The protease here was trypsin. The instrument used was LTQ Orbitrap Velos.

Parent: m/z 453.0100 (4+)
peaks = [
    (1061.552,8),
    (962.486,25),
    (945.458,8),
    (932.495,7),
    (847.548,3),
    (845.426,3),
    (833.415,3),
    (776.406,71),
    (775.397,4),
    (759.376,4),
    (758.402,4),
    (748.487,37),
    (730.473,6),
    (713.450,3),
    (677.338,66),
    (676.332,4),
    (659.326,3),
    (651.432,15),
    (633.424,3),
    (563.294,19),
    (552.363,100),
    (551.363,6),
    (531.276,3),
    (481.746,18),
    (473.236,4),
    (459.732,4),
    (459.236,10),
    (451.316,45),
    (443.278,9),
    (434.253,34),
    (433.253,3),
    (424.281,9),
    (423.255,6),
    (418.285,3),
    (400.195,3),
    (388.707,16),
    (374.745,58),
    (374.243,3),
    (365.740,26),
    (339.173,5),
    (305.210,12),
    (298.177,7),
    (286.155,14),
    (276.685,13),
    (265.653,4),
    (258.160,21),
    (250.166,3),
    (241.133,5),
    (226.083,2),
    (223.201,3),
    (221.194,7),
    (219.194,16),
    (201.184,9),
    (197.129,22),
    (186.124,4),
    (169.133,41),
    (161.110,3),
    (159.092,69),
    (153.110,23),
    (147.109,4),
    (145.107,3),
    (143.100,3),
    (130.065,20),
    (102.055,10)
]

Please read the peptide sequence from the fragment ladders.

The precursor, m/z 453.0100 with charge state 4+, has neutral mass 1808.011 Da.

y series from the C-terminal end, starting value H2O + H+ (19.018):
y1 451.316: +432.298 = K(+304.21)
y2 552.363: +101.047 = T
y3 651.432: +99.069 = V
y4 748.487: +97.055 = P
y5 847.548: +99.061 = V
From the last y ion up to MH+: 961.47 = an open gap

Reading from the N-terminal end, the b series starts at a proton (1.007):
b1 434.253: +433.246 = E with the terminal +304.21
b2 563.294: +129.041 = E
b3 677.338: +114.044 = N
b4 776.406: +99.068 = V
b5 962.486: +186.080 = W
b6 1061.552: +99.066 = V

The match is (itraq8)-EENVWVPVTK(itraq8) (calculated mass 1808.029 Da).

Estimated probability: 90%
Matched peaks: {"y1 +K(itraq8)": 451.316, "y2 +T": 552.363, "y2 2+": 276.685, "y3 +V": 651.432, "y4 +P": 748.487, "y4 2+": 374.745, "y5 +V": 847.548, "y5 2+": 424.281, "b1 +(itraq8)-E": 434.253, "b2 +E": 563.294, "b3 +N": 677.338, "b4 +V": 776.406, "b5 +W": 962.486, "b6 +V": 1061.552, "y3-H2O": 633.424, "y4-H2O": 730.473, "y4-H2O 2+": 365.740, "b3-H2O": 659.326, "b4-H2O": 758.402, "b4-NH3": 759.376, "b5-NH3": 945.458, "internal VP-CO": 169.133, "internal VP": 197.129, "internal VW-CO": 258.160, "internal VW": 286.155, "internal PVT": 298.177, "internal NVW": 400.195, "immonium E": 102.055, "immonium W": 159.092, "cleaved tag": 305.210}